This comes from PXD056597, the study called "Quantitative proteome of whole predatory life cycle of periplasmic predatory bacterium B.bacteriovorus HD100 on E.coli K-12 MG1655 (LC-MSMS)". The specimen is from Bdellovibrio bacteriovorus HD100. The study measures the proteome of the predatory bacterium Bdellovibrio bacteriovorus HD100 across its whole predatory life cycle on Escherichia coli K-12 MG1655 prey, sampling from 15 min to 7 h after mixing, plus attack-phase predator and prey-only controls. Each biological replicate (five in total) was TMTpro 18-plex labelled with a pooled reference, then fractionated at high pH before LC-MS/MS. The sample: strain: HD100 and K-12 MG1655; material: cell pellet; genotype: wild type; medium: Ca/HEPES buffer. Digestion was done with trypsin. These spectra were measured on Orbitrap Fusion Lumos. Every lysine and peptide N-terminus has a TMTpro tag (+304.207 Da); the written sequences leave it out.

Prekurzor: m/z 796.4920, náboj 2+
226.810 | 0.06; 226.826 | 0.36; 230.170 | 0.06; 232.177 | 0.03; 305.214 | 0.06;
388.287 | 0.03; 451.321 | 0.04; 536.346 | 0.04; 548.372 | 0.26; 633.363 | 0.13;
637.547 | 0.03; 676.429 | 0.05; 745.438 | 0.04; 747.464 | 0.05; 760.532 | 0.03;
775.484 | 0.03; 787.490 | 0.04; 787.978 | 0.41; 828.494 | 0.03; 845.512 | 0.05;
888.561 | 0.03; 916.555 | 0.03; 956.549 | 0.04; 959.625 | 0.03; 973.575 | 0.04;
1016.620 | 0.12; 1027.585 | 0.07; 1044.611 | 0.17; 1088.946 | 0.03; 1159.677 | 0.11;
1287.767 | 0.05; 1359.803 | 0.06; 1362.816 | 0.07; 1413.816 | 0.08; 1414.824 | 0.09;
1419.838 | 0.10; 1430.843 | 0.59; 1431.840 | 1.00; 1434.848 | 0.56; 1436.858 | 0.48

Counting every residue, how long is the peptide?
A total of 10 residues.

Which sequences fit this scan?
GRDLVAGAPK
Confidence: confident

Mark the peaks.
787.978 precursor-17^2 | 548.372 y2 | 1044.611 b8 | 633.363 b3 | 1016.620 a8 | 1027.585 b8-17 | 305.214 intact tag | 747.464 y5 | 676.429 y4 | 845.512 b5 | 451.321 y1 | 973.575 b7 | 787.490 precursor-18^2 | 956.549 b7-17 | 959.625 y7 | 828.494 b5-17 | 916.555 b6 | 888.561 a6

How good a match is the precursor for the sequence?
The computed m/z is 796.4924; the error is therefore -0.5 ppm.

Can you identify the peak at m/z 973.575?
m/z 973.575 is b7: the first 7 residues (GRDLVAG), charge 1+.